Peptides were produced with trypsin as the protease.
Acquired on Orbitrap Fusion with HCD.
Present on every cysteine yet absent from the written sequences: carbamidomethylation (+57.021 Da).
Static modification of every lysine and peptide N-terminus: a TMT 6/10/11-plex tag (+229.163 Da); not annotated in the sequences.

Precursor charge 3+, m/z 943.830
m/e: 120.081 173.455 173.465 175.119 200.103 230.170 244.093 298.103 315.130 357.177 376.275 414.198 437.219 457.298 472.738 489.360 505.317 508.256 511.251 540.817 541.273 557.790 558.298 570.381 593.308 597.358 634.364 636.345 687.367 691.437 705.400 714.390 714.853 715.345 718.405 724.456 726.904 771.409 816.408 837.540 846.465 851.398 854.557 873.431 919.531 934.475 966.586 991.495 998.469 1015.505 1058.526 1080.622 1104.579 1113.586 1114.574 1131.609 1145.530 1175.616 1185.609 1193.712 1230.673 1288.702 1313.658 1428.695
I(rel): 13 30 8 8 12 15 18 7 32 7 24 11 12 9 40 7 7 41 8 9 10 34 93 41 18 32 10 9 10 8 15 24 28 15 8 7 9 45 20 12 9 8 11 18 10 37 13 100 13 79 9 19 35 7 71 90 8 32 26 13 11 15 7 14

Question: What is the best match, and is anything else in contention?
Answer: AEAWEGAAVAQDLLALGYGGVPGAASR 99%

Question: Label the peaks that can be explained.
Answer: 175.119 = y1; 200.103 = internal-AQ; 230.170 = tag ion; 244.093 = internal-QD; 315.130 = internal-AQD; 357.177 = internal-QDL; 414.198 = internal-VAQD; 541.273 = y6-NH3; 558.298 = y6; 636.345 = y14-NH3++; 687.367 = b4; 714.390 = y8; 771.409 = y9; 816.408 = b5; 873.431 = b6; 934.475 = y10; 991.495 = y11; 1015.505 = b8; 1104.579 = y12; 1114.574 = b9; 1175.616 = y13; 1185.609 = b10; 1288.702 = y14; 1313.658 = b11; 1428.695 = b12

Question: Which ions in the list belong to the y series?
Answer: y1, y6, y8, y9, y10, y11, y12, y13 and y14.

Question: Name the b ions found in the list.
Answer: b4, b5, b6, b8, b9, b10, b11 and b12.